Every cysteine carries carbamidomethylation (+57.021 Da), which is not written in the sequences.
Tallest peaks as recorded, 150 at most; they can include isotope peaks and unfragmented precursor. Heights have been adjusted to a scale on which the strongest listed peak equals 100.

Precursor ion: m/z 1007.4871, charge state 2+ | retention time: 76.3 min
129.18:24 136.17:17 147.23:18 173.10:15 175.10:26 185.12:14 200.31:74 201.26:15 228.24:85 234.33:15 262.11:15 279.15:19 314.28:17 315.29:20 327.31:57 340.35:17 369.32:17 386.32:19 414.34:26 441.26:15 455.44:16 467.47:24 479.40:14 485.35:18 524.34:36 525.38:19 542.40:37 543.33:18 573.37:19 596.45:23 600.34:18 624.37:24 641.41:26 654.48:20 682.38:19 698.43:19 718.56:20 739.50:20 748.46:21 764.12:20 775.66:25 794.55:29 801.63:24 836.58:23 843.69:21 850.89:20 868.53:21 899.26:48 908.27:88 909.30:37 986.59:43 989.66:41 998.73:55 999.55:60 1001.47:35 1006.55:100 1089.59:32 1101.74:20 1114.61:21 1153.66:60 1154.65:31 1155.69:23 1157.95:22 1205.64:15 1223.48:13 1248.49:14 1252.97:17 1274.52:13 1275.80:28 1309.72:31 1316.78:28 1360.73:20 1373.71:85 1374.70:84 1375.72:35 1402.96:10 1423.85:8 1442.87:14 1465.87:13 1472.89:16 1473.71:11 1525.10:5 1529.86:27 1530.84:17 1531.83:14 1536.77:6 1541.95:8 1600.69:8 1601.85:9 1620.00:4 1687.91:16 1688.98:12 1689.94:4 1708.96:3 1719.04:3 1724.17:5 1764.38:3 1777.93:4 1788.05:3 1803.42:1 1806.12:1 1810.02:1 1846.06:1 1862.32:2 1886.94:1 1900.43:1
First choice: NIVSAGVGYFPDCM(ox)NLIK
Chance of being right: 0.90
Monoisotopic mass: 2012.9700 Da; Error: -5.1 ppm; Backbone bonds with an ion: 10 of 17; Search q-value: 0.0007; Measured neutral mass: 2012.960 Da; Stretches of unproven order: N1-I2, F10-D12, C13-I17
Peak labels: 129.18 is y1-18, 136.17 is immonium Y, 147.23 is y1, 200.31 is a2, 228.24 is b2, 327.31 is b3, 386.32 is a4, 414.34 is b4, 467.47 is b5-18, 485.35 is b5, 524.34 is b6-18, 542.40 is b6, 624.37 is b7-17, 641.41 is b7, 698.43 is b8, 794.55 is y6, 998.73 is precursor-18^2, 1153.66 is y9, 1154.65 is y9 M+1, 1316.78 is y10, 1373.71 is y11, 1374.70 is y11 M+1, 1472.89 is y12, 1473.71 is y12 M+1, 1529.86 is y13, 1530.84 is y13 M+1, 1687.91 is y15, 1688.98 is y15 M+1

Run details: Sampled organism(s): Arabidopsis thaliana. Digestion protease: trypsin. These spectra were measured on Orbitrap Fusion. The fragment scans are low resolution (about ±0.5 m/z).